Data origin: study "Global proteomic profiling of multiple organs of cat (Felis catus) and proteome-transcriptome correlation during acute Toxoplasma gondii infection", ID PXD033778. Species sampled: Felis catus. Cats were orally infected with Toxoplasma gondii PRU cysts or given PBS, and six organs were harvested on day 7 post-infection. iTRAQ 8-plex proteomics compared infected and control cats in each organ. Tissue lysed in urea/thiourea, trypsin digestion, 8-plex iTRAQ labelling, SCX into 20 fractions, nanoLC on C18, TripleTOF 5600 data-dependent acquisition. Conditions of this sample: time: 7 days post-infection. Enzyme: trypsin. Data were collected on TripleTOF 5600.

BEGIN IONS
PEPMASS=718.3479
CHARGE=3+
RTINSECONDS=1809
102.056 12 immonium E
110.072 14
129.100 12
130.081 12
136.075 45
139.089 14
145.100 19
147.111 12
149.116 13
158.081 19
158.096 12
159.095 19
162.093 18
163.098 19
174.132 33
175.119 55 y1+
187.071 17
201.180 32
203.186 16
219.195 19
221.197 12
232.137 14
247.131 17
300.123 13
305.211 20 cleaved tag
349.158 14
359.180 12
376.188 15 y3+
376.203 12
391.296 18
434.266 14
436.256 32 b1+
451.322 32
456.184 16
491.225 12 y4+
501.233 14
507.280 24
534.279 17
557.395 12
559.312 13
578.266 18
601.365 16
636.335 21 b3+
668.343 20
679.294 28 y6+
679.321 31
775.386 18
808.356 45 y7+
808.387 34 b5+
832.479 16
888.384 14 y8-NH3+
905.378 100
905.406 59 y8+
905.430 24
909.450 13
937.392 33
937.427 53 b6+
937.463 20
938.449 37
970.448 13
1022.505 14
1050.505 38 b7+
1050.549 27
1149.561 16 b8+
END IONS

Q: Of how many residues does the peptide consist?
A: 17 amino acid residues.

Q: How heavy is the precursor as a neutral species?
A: Neutral mass: 2152.022 Da; formula: (m/z − 1.00728) × 3.

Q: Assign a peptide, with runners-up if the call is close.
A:
- (+304.21)-MAEGDELVVPETSDNSR 0.99

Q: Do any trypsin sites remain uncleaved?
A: None were missed.